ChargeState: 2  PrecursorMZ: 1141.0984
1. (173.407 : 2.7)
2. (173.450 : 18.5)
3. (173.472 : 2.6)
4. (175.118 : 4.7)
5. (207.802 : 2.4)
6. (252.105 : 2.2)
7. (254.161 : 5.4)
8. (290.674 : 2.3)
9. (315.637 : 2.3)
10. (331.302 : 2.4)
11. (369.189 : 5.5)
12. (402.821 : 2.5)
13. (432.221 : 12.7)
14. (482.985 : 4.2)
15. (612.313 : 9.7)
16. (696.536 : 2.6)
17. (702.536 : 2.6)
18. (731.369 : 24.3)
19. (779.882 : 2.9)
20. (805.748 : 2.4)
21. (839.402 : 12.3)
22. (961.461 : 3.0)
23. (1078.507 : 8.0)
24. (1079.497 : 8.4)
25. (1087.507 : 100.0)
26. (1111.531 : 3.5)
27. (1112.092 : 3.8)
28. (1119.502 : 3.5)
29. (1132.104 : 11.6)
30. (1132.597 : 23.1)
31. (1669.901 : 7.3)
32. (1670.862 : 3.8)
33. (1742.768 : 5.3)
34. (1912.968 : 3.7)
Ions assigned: 175.118 is y_1 +R; 1669.901 is y_15; 254.161 is b_2 +RP; 369.189 is b_3 +D; 612.313 is b_5 +KD; 1132.104 is precursor-H2O++; 1132.597 is precursor-NH3++
Best candidate: RPDKDAQLVAESIAQQLENR
ID confidence: 0.60

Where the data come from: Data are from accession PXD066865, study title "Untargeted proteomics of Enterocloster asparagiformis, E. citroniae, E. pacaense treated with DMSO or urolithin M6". Recorded for this sample: material: cell lysate; treatment: vehicle (DMSO); time: 4 h. Digestion protease: trypsin. Spectrometer: Orbitrap Fusion.